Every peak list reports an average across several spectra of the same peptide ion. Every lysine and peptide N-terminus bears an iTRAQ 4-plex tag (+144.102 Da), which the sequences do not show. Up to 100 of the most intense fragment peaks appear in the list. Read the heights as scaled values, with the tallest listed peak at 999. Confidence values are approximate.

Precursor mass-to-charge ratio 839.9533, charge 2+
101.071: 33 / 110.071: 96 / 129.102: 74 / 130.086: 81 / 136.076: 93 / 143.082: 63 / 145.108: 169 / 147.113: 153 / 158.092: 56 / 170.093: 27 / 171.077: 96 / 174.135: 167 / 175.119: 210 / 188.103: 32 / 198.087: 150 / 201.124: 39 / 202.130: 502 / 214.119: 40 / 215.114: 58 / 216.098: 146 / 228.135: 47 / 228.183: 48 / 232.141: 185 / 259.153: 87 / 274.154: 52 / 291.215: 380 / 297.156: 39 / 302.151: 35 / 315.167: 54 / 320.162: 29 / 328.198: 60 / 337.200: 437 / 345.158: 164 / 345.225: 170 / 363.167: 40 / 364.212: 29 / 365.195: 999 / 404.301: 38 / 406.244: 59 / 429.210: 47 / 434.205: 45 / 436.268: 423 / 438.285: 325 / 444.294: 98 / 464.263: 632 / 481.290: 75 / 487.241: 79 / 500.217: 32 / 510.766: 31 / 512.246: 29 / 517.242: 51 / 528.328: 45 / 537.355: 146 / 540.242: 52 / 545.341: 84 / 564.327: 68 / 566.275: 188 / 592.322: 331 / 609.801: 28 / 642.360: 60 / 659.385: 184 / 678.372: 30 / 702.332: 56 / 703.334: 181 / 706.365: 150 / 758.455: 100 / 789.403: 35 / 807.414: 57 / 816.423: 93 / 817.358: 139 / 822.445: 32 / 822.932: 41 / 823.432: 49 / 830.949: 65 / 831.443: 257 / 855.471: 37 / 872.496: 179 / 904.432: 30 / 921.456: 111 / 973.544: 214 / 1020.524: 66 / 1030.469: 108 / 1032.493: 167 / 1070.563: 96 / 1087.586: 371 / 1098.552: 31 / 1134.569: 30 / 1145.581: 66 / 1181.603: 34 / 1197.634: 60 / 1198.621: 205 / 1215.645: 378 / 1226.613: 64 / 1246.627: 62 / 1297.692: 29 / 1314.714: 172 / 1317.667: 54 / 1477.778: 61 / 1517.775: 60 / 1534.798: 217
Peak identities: 175.12 is y1 +R | 232.14 is y2 +G | 345.23 is y3 +I | 444.29 is y4 +V | 545.34 is y5 +T | 659.39 is y6 +N | 758.46 is y7 +V | 872.50 is y8 +N | 973.54 is y9 +T | 1087.59 is y10 +N | 1215.65 is y11 +Q | 1314.71 is y12 +V | 1477.78 is y13 +Y | 202.13 is b1 +G | 365.20 is b2 +Y | 464.26 is b3 +V | 592.32 is b4 +Q | 706.37 is b5 +N | 807.41 is b6 +T | 921.46 is b7 +N | 1020.52 is b8 +V | 1134.57 is b9 +N | 158.09 is y1-NH3 | 215.11 is y2-NH3 | 328.20 is y3-NH3 | 642.36 is y6-NH3 | 855.47 is y8-NH3 | 1070.56 is y10-NH3 | 1197.63 is y11-H2O | 1198.62 is y11-NH3 | 1297.69 is y12-NH3 | 789.40 is b6-H2O | 904.43 is b7-NH3 | 1317.67 is b11-NH3 | 174.14 is a1 | 337.20 is a2 | 436.27 is a3 | 564.33 is a4 | 678.37 is a5 | 830.95 is precursor-H2O^2 | 831.44 is precursor-NH3^2 | 188.10 is internal NT-CO | 198.09 is internal NT-H2O | 201.12 is internal TV | 214.12 is internal NV | 216.10 is internal NT | 228.14 is internal VQ | 297.16 is internal TNV-H2O | 315.17 is internal TNV | 429.21 is internal NTNV | 101.07 is imm Q | 136.08 is imm Y | 145.11 is whole tag
Best hit: GYVQNTNVNTVIGR, probability 99%
PTMs: only the fixed ones
Calculated monoisotopic mass: 1677.8920 Da
Explained intensity: 67%
Cleavages seen: 13 of 13
Stretches of unproven order: none

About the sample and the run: In terms of species, the sample is from Plasmodium falciparum. Fragmentation method: HCD.